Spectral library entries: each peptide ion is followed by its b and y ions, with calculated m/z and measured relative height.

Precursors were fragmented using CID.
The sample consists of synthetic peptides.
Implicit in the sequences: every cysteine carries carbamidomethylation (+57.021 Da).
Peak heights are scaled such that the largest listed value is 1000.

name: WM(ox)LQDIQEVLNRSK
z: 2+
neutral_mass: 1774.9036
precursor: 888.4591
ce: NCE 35
masses: [504.289, 617.373, 690.292, 716.441, 845.484, 973.543, 1086.627, 1201.654]
heights: [125, 250, 125, 250, 1000, 375, 375, 125]
ion: ["y4", "y5", "b5", "y6", "y7", "y8", "y9", "y10"]

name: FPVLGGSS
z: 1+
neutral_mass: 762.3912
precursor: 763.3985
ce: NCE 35
masses: [245.128, 250.103, 307.125, 344.197, 420.209, 457.281, 514.302, 519.277, 571.324, 616.330, 658.356]
heights: [146, 11, 34, 483, 933, 1000, 562, 124, 775, 540, 876]
ion: ["b2", "y3", "y4", "b3", "y5", "b4", "b5", "y6", "b6", "y7", "b7"]

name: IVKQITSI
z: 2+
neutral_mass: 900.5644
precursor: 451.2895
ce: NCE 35
masses: [132.102, 219.134, 320.182, 342.226, 385.742, 433.266, 469.313, 582.397, 683.445, 770.477]
heights: [40, 300, 190, 20, 30, 1000, 130, 290, 460, 370]
ion: ["y1", "y2", "y3", "b6^2", "b7^2", "y4", "b4", "b5", "b6", "b7"]

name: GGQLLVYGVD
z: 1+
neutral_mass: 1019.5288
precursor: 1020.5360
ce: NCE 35
masses: [469.277, 552.266, 568.345, 665.350, 731.409, 788.430, 887.499]
heights: [30, 20, 170, 10, 210, 160, 1000]
ion: ["b5", "y5", "b6", "y6", "b7", "b8", "b9"]

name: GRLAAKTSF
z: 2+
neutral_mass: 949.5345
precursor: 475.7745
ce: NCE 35
masses: [166.086, 214.130, 235.148, 253.118, 299.195, 327.214, 349.719, 354.166, 393.235, 398.251, 469.288, 482.261, 553.298, 597.383, 624.335, 698.431, 737.419, 785.463]
heights: [133, 51, 41, 347, 61, 51, 265, 102, 459, 102, 235, 31, 31, 1000, 31, 204, 61, 10]
ion: ["y1", "b2", "b5^2", "y2", "b6^2", "b3", "b7^2", "y3", "b8^2", "b4", "b5", "y4", "y5", "b6", "y6", "b7", "y7", "b8"]